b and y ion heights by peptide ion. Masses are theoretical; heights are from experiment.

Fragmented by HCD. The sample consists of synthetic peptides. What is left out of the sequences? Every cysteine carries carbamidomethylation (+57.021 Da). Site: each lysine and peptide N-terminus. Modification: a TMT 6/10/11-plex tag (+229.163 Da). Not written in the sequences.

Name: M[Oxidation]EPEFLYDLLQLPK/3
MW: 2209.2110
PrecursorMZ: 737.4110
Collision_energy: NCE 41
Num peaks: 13
237.17 4 y2^2+
376.28 22 y1
377.21 2 b1
473.33 100 y2
506.25 12 b2
586.41 12 y3
714.47 7 y4
732.34 30 b4
827.56 3 y5
879.41 44 b5
992.50 17 b6
1270.59 15 b8
1383.67 2 b9

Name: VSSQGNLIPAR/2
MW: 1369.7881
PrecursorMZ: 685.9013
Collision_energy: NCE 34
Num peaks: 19
175.12 94 y1
246.16 4 y2
329.24 81 b1
343.21 100 y3
416.27 28 b2
456.29 17 y4
503.30 20 b3
569.38 9 y5
631.36 22 b4
683.42 5 y6
688.38 22 b5
740.44 18 y7
802.43 78 b6
868.50 11 y8
915.51 80 b7
955.53 21 y9
1028.59 60 b8
1042.56 73 y10
1196.68 12 b10

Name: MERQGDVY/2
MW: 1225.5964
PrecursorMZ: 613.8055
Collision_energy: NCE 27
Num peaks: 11
182.08 5 y1
281.15 1 y2
387.71 2 b4^2+
473.73 100 b6^2+
490.25 4 b2
523.27 20 b7^2+
646.35 3 b3
737.36 4 y6
866.40 4 y7
946.46 2 b6
1045.53 3 b7

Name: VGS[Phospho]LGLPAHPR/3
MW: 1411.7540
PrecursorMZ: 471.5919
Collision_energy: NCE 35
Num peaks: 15
175.12 22 y1
205.12 10 y3^2+
240.64 3 y4^2+
272.17 21 y2
289.16 50 y5^2+
329.24 4 b1
386.26 5 b2
409.23 18 y3
480.27 23 y4
553.26 2 b3
577.32 100 y5
690.40 2 y6
723.36 22 b5
747.43 1 y7
836.45 3 b6

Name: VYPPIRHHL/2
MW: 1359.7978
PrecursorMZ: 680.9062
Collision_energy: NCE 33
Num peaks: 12
269.16 22 y2
329.24 100 b1
406.22 21 y3
478.30 15 b6^2+
492.30 91 b2
546.83 11 b7^2+
615.36 53 b8^2+
772.46 10 y6
869.51 87 y7
955.59 13 b6
1032.57 71 y8
1092.65 6 b7

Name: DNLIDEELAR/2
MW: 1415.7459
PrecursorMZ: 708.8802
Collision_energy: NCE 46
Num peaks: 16
175.12 100 y1
246.16 15 y2
345.20 56 b1
359.24 28 y3
459.24 78 b2
488.28 19 y4
572.32 72 b3
617.33 45 y5
685.41 21 b4
732.35 6 y6
800.44 66 b5
845.44 4 y7
929.48 18 b6
958.52 3 y8
1058.52 8 b7
1072.56 10 y9

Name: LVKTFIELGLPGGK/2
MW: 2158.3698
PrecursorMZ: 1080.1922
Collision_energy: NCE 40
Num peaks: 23
343.25 21 b1
376.28 20 y1
433.30 10 y2
442.32 14 b2
490.32 23 y3
587.37 100 y4
645.42 8 b7^2+
700.46 8 y5
730.47 10 b9^2+
757.48 11 y6
799.58 23 b3
870.56 9 y7
892.56 4 b13^2+
900.63 14 b4
999.60 5 y8
1047.70 16 b5
1112.69 3 y9
1160.78 15 b6
1289.82 21 b7
1360.80 4 y11
1402.91 7 b8
1459.93 16 b9
1573.01 4 b10

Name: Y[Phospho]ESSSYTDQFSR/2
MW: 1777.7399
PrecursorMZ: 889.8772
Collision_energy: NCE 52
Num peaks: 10
175.12 100 y1
262.15 24 y2
409.22 10 y3
473.20 48 b1
537.28 32 y4
602.24 26 b2
652.30 3 y5
689.27 11 b3
776.31 5 b4
863.34 3 b5

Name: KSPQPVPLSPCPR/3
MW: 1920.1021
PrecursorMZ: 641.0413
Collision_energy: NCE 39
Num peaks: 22
175.12 36 y1
272.17 53 y2
294.22 13 b1^2+
337.73 29 b2^2+
386.26 5 b3^2+
413.72 1 y7^2+
450.29 100 b4^2+
498.82 12 b5^2+
529.26 18 y4
548.35 15 b6^2+
587.43 17 b1
616.29 16 y5
653.42 2 b8^2+
674.46 9 b2
729.37 10 y6
745.46 4 b10^2+
826.42 77 y7
899.57 15 b4
925.49 4 y8
1022.55 29 y9
1247.66 7 y11
1334.69 4 y12

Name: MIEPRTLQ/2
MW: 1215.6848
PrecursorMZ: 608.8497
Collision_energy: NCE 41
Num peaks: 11
147.08 27 y1
260.16 4 y2
361.21 45 y3
428.75 12 y7^2+
474.29 40 b2
479.27 5 b6^2+
603.34 98 b3
614.36 100 y5
700.39 6 b4
743.40 6 y6
856.49 13 y7

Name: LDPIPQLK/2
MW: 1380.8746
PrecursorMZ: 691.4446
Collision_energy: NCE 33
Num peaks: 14
343.25 17 b1
357.74 6 y4^2+
376.28 13 y1
458.28 100 b2
489.36 6 y2
555.33 4 b3
617.42 1 y3
668.42 16 b4
714.47 38 y4
827.56 1 y5
893.53 1 b6
924.61 21 y6
1006.61 1 b7
1039.63 3 y7

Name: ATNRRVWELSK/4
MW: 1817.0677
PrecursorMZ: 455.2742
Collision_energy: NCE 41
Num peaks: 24
232.16 3 y2^2+
276.84 11 b5^3+
301.21 8 b1
309.86 1 b6^3+
336.70 4 b4^2+
371.89 3 b7^3+
376.28 39 y1
402.26 4 b2
414.75 5 b5^2+
414.90 21 b8^3+
452.60 2 b9^3+
463.31 100 y2
472.95 2 y9^3+
481.61 4 b10^3+
516.30 3 b3
557.33 3 b7^2+
573.85 3 y7^2+
576.39 25 y3
621.85 6 b8^2+
672.40 1 b4
678.39 2 b9^2+
705.43 6 y4
721.91 3 b10^2+
891.51 2 y5

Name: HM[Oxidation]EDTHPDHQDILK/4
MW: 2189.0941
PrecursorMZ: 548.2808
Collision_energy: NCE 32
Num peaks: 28
257.64 3 b2^2+
322.16 4 b3^2+
367.23 7 b1
376.28 65 y1
379.67 9 b4^2+
430.19 2 b5^2+
449.20 5 b9^3+
478.26 3 y10^3+
489.36 100 y2
491.80 6 y6^2+
491.88 11 b10^3+
498.72 10 b6^2+
530.23 96 b11^3+
549.31 3 y7^2+
567.92 8 b12^3+
597.84 29 y8^2+
602.44 27 y3
604.76 9 b8^2+
666.37 3 y9^2+
673.29 22 b9^2+
716.89 4 y10^2+
717.47 27 y4
737.32 3 b10^2+
758.33 19 b4
794.84 28 b11^2+
851.38 4 b12^2+
859.38 7 b5
996.44 6 b6

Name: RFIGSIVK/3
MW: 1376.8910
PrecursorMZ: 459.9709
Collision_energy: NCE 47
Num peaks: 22
193.64 45 b1^2+
267.17 9 b2^2+
323.72 3 b3^2+
338.23 6 y4^2+
352.23 10 b4^2+
366.74 3 y5^2+
376.28 100 y1
386.27 24 b1
395.74 23 b5^2+
423.29 2 y6^2+
452.28 5 b6^2+
475.34 73 y2
501.82 1 b7^2+
533.34 9 b2
588.43 5 y3
646.42 4 b3
675.46 6 y4
703.45 9 b4
732.48 7 y5
790.48 18 b5
845.57 2 y6
903.56 4 b6